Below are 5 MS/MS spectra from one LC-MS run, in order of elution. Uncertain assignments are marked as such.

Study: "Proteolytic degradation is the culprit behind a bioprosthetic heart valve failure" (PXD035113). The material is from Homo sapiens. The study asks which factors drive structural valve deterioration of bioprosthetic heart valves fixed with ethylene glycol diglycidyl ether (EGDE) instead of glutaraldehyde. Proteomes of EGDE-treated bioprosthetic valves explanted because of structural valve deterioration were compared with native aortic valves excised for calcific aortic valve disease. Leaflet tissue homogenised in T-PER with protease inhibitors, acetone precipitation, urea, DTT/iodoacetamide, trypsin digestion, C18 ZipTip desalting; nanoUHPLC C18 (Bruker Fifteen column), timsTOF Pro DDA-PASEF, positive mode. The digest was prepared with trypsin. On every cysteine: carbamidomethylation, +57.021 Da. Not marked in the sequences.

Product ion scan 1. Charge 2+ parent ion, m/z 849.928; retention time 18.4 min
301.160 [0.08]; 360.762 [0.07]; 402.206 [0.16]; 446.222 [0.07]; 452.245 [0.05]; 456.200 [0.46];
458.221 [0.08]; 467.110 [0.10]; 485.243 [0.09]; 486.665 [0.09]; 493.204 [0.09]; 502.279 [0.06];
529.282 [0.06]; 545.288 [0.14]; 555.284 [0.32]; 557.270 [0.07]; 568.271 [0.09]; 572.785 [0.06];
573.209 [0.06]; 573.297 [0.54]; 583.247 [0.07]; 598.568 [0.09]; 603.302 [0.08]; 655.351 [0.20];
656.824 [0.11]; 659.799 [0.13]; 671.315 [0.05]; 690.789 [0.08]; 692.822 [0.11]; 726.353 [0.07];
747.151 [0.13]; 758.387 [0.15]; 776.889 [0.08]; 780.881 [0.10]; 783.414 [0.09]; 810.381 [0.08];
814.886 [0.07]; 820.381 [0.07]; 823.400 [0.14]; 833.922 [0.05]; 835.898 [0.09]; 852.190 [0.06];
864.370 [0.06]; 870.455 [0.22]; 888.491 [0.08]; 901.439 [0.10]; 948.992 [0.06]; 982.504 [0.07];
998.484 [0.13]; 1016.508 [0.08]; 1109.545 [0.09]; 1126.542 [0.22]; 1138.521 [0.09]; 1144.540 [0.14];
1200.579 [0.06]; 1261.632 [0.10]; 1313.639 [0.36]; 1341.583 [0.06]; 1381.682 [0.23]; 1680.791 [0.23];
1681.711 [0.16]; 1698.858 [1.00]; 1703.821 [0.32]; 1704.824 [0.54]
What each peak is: none
Best hit: none found

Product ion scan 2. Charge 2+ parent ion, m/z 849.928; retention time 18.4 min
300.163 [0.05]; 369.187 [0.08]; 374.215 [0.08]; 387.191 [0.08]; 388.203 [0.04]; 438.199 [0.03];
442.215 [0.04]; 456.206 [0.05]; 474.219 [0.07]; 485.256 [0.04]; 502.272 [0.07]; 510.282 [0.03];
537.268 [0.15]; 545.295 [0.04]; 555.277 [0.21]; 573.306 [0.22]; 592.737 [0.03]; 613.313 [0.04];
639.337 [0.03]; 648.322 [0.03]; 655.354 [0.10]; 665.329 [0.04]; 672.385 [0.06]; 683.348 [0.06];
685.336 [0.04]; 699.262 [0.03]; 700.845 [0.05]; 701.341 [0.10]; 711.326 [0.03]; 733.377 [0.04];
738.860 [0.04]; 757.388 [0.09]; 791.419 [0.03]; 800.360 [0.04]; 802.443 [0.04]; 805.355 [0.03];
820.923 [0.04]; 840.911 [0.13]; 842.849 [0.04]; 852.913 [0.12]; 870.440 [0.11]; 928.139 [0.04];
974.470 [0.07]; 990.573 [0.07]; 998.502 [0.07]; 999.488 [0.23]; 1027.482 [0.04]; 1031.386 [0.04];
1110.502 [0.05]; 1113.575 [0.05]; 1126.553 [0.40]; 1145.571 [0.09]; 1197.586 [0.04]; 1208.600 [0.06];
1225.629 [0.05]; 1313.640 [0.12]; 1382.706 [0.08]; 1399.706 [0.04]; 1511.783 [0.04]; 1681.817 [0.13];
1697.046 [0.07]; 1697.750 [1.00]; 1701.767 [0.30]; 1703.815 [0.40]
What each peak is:
374.215 y3+ +QAR
502.272 y4+ +Q
573.306 y5+ +A
672.385 y6+ +V
998.502 y9+ +E(-18.01)SQ
1225.629 y11+ +VQ
613.313 y11++
1399.706 y13+ +SS
387.191 b4+
474.219 b5+ +S
701.341 b7+ +VQ
1027.482 b10+ +E(-18.01)SQ
1126.553 b11+ +V
1197.586 b12+ +A
485.256 y4-NH3+
655.354 y6-NH3+
870.440 y8-NH3+
1208.600 y11-NH3+
648.322 y12-NH3++
456.206 b5-H2O+
555.277 b6-H2O+
683.348 b7-H2O+
840.911 p-H2O++
Best hit: DALSSVQE(-18.01)SQVAQQAR
Match confidence: 0.75
Alternatives: DALSSVQES(-18.01)QVAQQAR (confidence 0.15)
Too few site-determining ions to place the modification firmly.

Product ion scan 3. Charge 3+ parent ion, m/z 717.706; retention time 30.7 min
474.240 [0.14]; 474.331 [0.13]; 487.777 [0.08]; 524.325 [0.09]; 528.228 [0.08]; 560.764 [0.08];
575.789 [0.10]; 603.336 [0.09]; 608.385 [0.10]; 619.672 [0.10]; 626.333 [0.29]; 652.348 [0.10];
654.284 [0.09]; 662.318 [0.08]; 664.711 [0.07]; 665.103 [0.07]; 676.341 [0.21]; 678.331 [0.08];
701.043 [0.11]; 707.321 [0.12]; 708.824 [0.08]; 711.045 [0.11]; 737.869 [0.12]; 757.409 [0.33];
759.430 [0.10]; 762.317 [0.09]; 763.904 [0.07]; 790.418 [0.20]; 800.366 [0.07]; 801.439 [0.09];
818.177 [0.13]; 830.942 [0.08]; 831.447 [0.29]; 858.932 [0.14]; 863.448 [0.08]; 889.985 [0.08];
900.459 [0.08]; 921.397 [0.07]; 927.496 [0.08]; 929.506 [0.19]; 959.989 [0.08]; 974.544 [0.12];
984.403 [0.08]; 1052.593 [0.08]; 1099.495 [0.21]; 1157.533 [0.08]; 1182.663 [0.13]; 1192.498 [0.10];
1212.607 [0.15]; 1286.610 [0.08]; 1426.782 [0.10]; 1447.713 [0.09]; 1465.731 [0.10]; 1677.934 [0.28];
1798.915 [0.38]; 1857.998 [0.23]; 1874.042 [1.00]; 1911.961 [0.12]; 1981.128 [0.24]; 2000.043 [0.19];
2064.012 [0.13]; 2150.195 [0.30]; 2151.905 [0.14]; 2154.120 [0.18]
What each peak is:
652.348 y11++
889.985 y14++ +RYR
Best hit: AWN(+0.98)RYRLPNTLKPDSYR
Match confidence: 0.30
Alternatives: TCHGPPLIRTMPRSSGAQGK (confidence 0.20)

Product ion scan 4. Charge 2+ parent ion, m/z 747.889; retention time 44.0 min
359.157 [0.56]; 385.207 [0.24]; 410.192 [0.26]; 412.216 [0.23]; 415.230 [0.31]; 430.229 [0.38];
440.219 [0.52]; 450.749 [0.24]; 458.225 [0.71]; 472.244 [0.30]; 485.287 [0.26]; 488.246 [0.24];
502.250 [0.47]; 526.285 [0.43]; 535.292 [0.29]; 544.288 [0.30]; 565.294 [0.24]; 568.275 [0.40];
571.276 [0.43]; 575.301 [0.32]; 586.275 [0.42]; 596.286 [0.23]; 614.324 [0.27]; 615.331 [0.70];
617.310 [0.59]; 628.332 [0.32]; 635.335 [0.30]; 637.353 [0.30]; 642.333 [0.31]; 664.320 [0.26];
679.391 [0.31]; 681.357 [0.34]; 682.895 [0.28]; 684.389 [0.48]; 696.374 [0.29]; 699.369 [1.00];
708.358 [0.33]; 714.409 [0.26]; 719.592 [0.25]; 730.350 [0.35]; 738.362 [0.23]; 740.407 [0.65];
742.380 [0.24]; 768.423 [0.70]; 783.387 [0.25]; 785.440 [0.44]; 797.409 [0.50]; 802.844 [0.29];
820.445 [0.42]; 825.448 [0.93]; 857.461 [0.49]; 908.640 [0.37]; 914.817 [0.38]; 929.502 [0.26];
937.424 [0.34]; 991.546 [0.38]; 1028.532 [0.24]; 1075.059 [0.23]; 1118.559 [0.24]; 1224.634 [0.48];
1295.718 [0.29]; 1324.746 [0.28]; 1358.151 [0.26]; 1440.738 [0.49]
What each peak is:
596.286 y5+
359.157 b4+
458.225 b5+ +V
586.275 b7+ +AG
699.369 b8+ +I
1028.532 b11+ +LSE
440.219 b5-H2O+
568.275 b7-H2O+
681.357 b8-H2O+
1224.634 b13-H2O+
430.229 a5+
Best hit: GTEAVAGILSEITAY
Match confidence: 0.90

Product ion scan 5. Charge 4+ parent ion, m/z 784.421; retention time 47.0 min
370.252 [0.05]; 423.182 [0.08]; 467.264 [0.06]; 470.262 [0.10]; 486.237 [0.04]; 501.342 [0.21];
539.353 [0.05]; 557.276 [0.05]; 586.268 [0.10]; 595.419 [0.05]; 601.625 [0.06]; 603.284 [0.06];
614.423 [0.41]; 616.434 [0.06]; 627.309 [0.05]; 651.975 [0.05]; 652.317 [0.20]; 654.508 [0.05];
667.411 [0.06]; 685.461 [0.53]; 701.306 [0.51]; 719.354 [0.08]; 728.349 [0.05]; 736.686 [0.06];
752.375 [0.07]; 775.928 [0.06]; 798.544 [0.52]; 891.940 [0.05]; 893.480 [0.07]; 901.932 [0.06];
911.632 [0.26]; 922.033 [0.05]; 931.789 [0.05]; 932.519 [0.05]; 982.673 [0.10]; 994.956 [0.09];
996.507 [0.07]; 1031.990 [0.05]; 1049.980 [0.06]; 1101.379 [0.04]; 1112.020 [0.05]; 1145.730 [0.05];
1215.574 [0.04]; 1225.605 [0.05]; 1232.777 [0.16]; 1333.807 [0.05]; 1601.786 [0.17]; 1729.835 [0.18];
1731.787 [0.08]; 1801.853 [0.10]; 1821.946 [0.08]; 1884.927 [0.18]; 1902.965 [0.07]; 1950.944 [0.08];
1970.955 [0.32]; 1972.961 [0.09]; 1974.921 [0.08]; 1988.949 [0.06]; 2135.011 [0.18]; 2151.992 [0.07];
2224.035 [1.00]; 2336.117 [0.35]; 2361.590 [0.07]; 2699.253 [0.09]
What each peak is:
501.342 y4+
614.423 y5+ +L
685.461 y6+ +A
798.544 y7+ +L
911.632 y8+ +L
982.673 y9+ +A
1145.730 y10+ +Y
1232.777 y11+ +S
1333.807 y12+ +T
667.411 y12++
893.480 y24+++
586.268 b4+
701.306 b5+ +D
1601.786 b13+
1801.853 b15+ +EA
2224.035 b19+
1225.605 b21++ +LL
2135.011 b18-H2O+
Best hit: NRWEDPGKQLYN(+0.98)VEATSYALLALLQLK
Match confidence: 0.40
Alternatives: NRWEDPGKQLYNVEATSYALLALLQLK via the M+1 peak (confidence 0.30); NRWEDPGKQ(+0.98)LYNVEATSYALLALLQLK (confidence 0.10)